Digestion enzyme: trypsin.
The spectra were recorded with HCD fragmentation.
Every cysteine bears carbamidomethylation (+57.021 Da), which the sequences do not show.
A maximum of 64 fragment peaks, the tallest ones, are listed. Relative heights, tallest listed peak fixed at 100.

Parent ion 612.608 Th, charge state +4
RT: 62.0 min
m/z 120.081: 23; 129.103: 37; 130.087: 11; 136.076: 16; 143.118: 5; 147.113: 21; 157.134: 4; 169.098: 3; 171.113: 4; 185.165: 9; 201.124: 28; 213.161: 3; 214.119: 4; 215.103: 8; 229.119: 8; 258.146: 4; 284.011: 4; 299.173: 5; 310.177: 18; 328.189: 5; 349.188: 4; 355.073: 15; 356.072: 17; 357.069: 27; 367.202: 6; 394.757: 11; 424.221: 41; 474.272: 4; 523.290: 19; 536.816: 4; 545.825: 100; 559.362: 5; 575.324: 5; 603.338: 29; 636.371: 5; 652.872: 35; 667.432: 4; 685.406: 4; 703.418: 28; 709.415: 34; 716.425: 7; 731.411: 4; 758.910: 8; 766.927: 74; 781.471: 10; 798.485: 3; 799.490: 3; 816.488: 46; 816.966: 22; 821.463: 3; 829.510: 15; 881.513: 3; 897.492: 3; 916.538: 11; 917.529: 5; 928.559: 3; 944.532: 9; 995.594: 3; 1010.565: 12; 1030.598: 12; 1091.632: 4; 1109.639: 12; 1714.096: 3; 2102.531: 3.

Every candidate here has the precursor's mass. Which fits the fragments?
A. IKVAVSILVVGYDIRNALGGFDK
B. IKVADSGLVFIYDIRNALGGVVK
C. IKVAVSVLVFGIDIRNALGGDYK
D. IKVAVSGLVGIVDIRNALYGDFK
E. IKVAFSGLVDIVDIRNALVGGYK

The answer is E.

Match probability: 98%
Fragment annotation: 147.113: y(1), 310.177: y(2), 367.202: y(3), 424.221: y(4), 523.290: y(5), 636.371: y(6), 821.463: y(8), 545.825: y(10)^2, 603.338: y(11)^2, 652.872: y(12)^2, 709.415: y(13)^2, 766.927: y(14)^2, 559.362: b(5), 703.418: b(7), 1030.598: b(10), 129.103: y(1)-H2O, 130.087: y(1)-NH3, 349.188: y(3)-H2O, 685.406: b(7)-H2O, 798.485: b(8)-H2O, 143.118: internal-VA-CO, 171.113: internal-VA, 185.165: internal-LV-CO, 201.124: internal-DI-CO, 213.161: internal-LV, 214.119: internal-VGG, 215.103: internal-VD, 229.119: internal-DI, 258.146: internal-SGL, 299.173: internal-NAL, 328.189: internal-LVD, 120.081: imm. F, 136.076: imm. Y, 799.490: b(8)-H2O isotope